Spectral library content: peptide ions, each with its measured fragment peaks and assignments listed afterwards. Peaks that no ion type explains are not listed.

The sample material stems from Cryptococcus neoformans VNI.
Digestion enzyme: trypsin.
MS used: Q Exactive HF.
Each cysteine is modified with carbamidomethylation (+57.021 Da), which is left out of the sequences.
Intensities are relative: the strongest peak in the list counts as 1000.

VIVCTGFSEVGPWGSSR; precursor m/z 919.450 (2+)
70.066 / 55 <Imm-P>
72.081 / 221 <Imm-V>
86.097 / 151 <Imm-L/I>
175.119 / 135 <y1>
185.165 / 362 <a2>
213.159 / 1000 <b2>
260.106 / 151 <int VC>
262.085 / 52 <int CT>
262.150 / 86 <y2>
312.227 / 321 <b3>
349.182 / 115 <y3>
373.188 / 51 <int IVC>
406.204 / 283 <y4>
444.261 / 55 <a4>
466.174 / 99 <int CTGF>
472.259 / 73 <b4>
683.819 / 58 <y13(2+)>
689.335 / 160 <y6>
746.356 / 408 <y7>
845.422 / 97 <y8>
Est. probability: 99%